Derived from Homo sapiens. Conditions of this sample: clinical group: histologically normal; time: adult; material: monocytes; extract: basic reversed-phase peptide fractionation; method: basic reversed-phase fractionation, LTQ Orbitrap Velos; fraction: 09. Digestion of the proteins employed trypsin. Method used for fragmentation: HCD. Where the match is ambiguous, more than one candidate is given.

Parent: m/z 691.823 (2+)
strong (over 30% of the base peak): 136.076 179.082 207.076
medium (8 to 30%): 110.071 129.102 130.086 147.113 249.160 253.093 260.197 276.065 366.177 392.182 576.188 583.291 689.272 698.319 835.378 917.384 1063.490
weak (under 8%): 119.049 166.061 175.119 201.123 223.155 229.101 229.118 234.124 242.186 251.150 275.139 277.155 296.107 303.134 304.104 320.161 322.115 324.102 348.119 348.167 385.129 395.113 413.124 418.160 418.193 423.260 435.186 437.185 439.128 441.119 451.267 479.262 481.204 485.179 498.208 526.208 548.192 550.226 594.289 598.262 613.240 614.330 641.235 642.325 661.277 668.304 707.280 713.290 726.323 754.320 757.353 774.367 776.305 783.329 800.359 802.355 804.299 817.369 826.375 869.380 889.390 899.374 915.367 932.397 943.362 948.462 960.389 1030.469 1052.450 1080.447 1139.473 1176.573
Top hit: (carb)-YLDLHDC(cam)YLK
Chance of being right: 99%
PTMs: carbamylation on the N-terminus and carbamidomethylation on C7
Molecular formula: C62H91N15O19S
Intensity explained: 77%
Precursor neutral mass: 1381.631 Da
Order not fixed by the main ion series: none
Explained peaks: 110.071: imm. H; 129.102: y1-H2O; 130.086: y1-NH3; 136.076: imm. Y; 147.113: y1; 179.082: a1; 201.123: int. LD-CO; 207.076: b1; 223.155: int. LH-CO; 229.118: int. LD; 242.186: y2-H2O; 249.160: int. YL-CO; 251.150: int. LH; 253.093: int. HD; 260.197: y2; 276.065: int. DC(cam); 277.155: int. YL; 296.107: int. C(cam)Y-CO; 320.161: b2; 324.102: int. C(cam)Y; 366.177: int. DLH; 413.124: int. HDC(cam); 418.193: y6++; 423.260: y3; 435.186: b3; 437.185: int. C(cam)YL; 439.128: int. DC(cam)Y; 479.262: int. LDLH; 481.204: int. DLHD; 526.208: int. LHDC(cam); 576.188: int. HDC(cam)Y; 583.291: y4; 698.319: y5; 800.359: b6; 817.369: y6-H2O; 835.378: y6; 932.397: a7; 948.462: y7; 960.389: b7; 1063.490: y8; 1176.573: y9